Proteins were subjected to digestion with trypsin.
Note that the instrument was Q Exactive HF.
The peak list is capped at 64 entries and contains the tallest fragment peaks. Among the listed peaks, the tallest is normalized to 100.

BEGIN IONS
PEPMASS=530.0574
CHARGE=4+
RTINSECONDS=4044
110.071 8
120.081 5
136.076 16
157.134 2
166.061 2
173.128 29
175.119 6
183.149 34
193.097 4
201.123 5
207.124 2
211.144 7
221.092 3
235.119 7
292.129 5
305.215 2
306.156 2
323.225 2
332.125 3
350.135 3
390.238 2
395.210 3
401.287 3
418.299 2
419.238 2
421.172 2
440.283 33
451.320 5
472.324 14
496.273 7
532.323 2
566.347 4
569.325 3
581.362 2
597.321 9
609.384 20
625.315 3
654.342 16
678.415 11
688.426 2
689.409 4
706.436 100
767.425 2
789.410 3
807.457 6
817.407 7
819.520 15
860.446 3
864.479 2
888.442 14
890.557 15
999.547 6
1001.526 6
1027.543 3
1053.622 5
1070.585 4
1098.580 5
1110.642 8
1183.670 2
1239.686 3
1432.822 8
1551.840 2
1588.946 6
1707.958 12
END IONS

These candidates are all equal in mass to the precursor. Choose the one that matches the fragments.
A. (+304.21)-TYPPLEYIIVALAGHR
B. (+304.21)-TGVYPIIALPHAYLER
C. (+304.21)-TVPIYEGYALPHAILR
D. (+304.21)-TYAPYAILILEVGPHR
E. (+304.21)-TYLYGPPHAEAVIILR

Select C ((+304.21)-TVPIYEGYALPHAILR). Matching b and y ions: 2 for A, 1 for B, 10 for C, 3 for D and 4 for E.

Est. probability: 0.99
Peak identities: imm H 110.071; imm Y 136.076; y1 175.119; internal PI-CO 183.149; internal GY-CO 193.097; internal PH-CO 207.124; internal PI 211.144; internal GY 221.092; internal PH 235.119; internal GYA 292.129; cleaved tag 305.215; internal PHA 306.156; internal YEG-H2O 332.125; internal YEG 350.135; y3 401.287; internal ALPH 419.238; internal EGYA 421.172; y4 472.324; internal PHAIL 532.323; y5 609.384; y6-NH3 689.409; y6 706.436; y7 819.520; y8 890.557; y9 1053.622; y10 1110.642; y11 1239.686